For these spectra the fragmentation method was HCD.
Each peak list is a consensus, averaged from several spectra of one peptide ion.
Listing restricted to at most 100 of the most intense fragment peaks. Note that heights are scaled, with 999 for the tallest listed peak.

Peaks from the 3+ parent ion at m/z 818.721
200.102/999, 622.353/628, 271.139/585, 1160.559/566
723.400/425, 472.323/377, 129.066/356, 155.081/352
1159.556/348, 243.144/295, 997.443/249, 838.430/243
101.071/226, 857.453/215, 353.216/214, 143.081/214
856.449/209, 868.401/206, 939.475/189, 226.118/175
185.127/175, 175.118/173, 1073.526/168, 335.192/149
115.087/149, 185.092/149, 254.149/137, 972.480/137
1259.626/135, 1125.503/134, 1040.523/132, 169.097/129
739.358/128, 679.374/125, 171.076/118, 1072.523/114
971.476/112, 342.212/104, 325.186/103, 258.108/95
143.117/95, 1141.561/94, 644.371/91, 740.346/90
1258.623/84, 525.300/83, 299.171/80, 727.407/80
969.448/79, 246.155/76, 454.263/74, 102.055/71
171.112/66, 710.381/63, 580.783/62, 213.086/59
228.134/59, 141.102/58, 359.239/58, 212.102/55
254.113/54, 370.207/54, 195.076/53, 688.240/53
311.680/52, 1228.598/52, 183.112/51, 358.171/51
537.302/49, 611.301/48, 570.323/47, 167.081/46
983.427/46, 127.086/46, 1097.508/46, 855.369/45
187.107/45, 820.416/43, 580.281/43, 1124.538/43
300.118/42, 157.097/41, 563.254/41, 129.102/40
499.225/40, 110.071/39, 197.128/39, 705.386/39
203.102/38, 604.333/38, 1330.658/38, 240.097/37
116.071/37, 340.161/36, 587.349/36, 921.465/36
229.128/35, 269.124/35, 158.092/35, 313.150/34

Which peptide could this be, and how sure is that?
AADIR[Label:13C(6)15N(4)]SDEEQTSTTTDTPATPAR[Label:13C(6)15N(4)]
Assignment confidence: 99%

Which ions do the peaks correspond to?
101.07: immonium Q | 102.06: immonium E | 115.09: a2 | 143.08: b2 | 185.13: y1 | 240.10: b3-H2O | 254.15: y5-H2O(2+) | 258.11: b3 | 311.68: y6(2+) | 353.22: y3 | 454.26: y4 | 499.23: b9(2+) | 525.30: y5 | 537.30: b5 | 563.25: b10(2+) | 622.35: y6 | 705.39: y7-H2O | 723.40: y7 | 739.36: b7 | 820.42: y8-H2O | 838.43: y8 | 868.40: b8 | 921.47: y9-H2O | 939.48: y9 | 969.45: a9 | 997.44: b9 | 1040.52: y10 | 1097.51: a10 | 1124.54: y11-NH3 | 1125.50: b10 | 1141.56: y11 | 1228.60: y12